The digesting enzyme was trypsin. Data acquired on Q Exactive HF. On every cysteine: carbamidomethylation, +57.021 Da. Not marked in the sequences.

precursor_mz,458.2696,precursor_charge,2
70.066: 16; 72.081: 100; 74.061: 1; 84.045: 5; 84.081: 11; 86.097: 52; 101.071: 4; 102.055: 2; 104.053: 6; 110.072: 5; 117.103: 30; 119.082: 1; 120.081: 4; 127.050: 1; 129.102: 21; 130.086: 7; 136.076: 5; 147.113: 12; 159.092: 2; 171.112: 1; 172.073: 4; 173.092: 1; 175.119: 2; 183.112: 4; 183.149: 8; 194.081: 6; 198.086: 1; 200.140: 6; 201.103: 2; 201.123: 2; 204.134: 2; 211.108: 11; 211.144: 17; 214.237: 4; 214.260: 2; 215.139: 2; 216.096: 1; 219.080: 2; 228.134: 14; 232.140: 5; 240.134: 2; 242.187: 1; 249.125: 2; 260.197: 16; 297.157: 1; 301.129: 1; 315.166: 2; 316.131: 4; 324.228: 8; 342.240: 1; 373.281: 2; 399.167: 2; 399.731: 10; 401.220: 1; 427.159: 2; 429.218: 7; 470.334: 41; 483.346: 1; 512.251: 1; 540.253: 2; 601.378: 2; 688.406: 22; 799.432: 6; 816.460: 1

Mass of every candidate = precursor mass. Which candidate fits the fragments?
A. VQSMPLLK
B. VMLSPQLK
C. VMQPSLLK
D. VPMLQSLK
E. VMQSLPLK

Answer: A
Ion types: b and y; matched: 9 for A, 3 for B, 4 for C, 3 for D and 4 for E.

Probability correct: 0.99
Explained peaks:
70.066: Imm-P
72.081: Imm-V
84.045: Imm-Q-NH3
84.081: Imm-K-NH3
86.097: Imm-L/I
101.071: Imm-Q
104.053: Imm-M
129.102: y1-H2O
130.086: y1-NH3
147.113: y1
183.149: int. PL-CO
198.086: int. QS-H2O
200.140: a2
211.108: b2-NH3
211.144: int. PL
216.096: int. QS
219.080: int. SM
228.134: b2
242.187: y2-H2O
260.197: y2
297.157: b3-H2O
315.166: b3
316.131: int. SMP
324.228: int. PLL
373.281: y3
399.731: y7-H2O^2
429.218: int. SMPL
470.334: y4
601.378: y5
688.406: y6
799.432: y7-NH3
816.460: y7